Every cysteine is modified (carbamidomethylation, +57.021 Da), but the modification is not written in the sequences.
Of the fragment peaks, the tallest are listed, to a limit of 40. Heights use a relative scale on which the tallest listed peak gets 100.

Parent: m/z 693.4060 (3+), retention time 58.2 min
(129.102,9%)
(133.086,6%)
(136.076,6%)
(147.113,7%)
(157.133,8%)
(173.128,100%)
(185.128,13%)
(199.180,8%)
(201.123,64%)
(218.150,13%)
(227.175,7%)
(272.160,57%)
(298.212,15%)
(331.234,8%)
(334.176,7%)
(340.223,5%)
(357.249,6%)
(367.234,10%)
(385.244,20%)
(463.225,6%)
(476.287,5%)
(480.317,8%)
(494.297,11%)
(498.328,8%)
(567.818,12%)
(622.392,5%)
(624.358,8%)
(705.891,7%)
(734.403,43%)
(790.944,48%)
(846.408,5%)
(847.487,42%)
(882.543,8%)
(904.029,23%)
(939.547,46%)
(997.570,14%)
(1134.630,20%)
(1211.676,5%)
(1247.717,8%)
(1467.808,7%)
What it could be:
#1 SLALLLGYLHDFLKYLAK (0.99)
Modifications: none
Chemical formula: C102H160N22O24
Monoisotopic mass: 2077.1976 Da
Explained intensity: 96%
Protein match: Mortality factor 4-like protein 2 (MORF4L2, Q15014)
Protein positions: 248-265
Observed mass: 2077.196 Da
Order taken from the database: S1-L2, F12-L13
Peak labels: a2 (173.128), b2 (201.123), b3 (272.160), y13(2+) (790.944), y16(2+) (939.547), y12(2+) (734.403), y14(2+) (847.487), y15(2+) (904.029), y9 (1134.630), b4 (385.244), int(LAL) (298.212), y8 (997.570), y2 (218.150), int(LA) (185.128), y9(2+) (567.818), y4 (494.297), b4-H2O (367.234), y1-H2O (129.102), y3 (331.234), int(LL-CO) (199.180), y7 (882.543), int(LA-CO) (157.133), y10 (1247.717), b5 (498.328), y10(2+) (624.358), b5-H2O (480.317), y11(2+) (705.891), y1 (147.113), y12 (1467.808), int(LL) (227.175), int(LGY) (334.176), a4 (357.249), imm(Y) (136.076), y4-H2O (476.287), y5 (622.392)

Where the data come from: The analysed material came from Homo sapiens. Digestion protease: trypsin. Fragmentation used: HCD.